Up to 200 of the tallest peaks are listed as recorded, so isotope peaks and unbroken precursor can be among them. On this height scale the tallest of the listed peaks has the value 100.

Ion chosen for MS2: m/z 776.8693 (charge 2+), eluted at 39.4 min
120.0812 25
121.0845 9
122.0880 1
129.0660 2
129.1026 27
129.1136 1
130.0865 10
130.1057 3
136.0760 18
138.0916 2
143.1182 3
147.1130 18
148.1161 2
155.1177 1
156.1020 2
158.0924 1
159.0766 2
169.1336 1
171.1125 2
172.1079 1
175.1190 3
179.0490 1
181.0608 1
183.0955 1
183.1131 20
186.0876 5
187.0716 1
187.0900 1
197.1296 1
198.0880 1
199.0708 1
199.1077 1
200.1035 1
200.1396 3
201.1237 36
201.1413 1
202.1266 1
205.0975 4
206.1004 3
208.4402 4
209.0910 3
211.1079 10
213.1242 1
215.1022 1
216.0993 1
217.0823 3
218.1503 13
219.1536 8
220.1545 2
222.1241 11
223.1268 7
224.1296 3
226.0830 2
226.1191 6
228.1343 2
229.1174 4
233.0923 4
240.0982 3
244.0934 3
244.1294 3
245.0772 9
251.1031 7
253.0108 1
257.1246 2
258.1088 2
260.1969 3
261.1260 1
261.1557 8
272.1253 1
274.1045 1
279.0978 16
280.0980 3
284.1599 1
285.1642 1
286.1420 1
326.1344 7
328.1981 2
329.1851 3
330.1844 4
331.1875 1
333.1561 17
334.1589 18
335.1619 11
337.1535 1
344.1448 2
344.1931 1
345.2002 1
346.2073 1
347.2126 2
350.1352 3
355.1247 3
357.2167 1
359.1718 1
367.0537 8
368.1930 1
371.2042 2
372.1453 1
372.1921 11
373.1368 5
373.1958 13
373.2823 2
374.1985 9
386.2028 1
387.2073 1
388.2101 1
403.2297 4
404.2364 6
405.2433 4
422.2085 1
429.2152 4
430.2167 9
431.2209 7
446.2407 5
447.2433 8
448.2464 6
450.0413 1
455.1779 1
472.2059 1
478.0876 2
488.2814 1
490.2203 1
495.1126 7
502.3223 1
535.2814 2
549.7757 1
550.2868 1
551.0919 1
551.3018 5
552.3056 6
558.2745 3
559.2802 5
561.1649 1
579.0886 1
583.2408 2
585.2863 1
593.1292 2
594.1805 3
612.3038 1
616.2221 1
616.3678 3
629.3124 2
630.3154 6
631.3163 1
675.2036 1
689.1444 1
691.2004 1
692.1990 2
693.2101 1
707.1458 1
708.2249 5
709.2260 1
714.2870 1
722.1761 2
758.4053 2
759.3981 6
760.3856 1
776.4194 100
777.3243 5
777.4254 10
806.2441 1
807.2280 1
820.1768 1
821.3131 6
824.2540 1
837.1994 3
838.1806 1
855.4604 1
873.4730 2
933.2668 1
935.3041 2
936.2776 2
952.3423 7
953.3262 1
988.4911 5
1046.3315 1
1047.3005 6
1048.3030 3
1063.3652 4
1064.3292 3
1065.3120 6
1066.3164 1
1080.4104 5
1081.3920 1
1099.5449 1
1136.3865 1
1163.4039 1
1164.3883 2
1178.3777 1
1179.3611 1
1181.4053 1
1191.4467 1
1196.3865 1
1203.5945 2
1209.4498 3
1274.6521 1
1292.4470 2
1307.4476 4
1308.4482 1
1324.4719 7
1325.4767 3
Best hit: YDASQDEQNELLK (firm)
Molecular formula: C65H101N17O27
Calculated mass: 1551.7053 Da
Share of listed intensity explained: 15%
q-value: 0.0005
Measured neutral mass: 1551.724 Da
Order taken from the database: Y1-D2, S4-Q5, E7-Q8
Peak identities: 129.10 [y1-H2O+]; 147.11 [y1+]; 136.08 [imm(Y)]; 279.10 [b2+]; 130.09 [y1-NH3+]; 251.10 [a2+]; 988.49 [y8+]; 280.10 [b2+ isotope]; 350.14 [b3+]; 130.11 [y1-H2O+ isotope]; 616.37 [y5+]; 260.20 [y2+]; 1203.59 [y10+]; 873.47 [y7+]; 148.12 [y1+ isotope]; 373.28 [y3+]; 1163.40 [b10-NH3+]; 502.32 [y4+]; 549.78 [y9-H2O++]; 855.46 [y7-H2O+]

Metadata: The biological source of the sample is Felis catus. Sample conditions: material: brain tissue; health: healthy. Cleavage enzyme: trypsin. Instrument: Q Exactive HF (fragmentation by HCD).